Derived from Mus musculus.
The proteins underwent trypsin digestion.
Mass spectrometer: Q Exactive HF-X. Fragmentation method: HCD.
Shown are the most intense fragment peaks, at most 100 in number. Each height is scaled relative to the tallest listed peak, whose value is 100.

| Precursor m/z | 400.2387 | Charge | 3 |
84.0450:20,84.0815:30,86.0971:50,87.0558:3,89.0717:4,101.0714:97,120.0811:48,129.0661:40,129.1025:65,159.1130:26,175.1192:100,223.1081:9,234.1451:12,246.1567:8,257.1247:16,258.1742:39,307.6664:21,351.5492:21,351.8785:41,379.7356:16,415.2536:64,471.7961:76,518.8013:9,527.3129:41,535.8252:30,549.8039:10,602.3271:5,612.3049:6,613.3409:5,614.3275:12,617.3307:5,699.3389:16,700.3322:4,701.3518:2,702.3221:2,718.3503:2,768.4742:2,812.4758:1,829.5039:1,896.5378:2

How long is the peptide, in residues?
Residues: 11.

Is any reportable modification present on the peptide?
Modifications to report: none.

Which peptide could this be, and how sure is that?
GAQLAKDIARR (high, 99%)

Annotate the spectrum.
m/z 84.05: imm(Q-NH3)
m/z 84.08: imm(K-NH3)
m/z 86.10: imm(L/I)
m/z 101.07: a2
m/z 129.07: b2
m/z 175.12: y1
m/z 257.12: b3
m/z 258.17: y4²⁺
m/z 379.74: y6²⁺
m/z 415.25: y7²⁺
m/z 471.80: y8²⁺
m/z 527.31: y9-NH3²⁺
m/z 535.83: y9²⁺
m/z 613.34: y5-NH3
m/z 812.48: y7-NH3
m/z 829.50: y7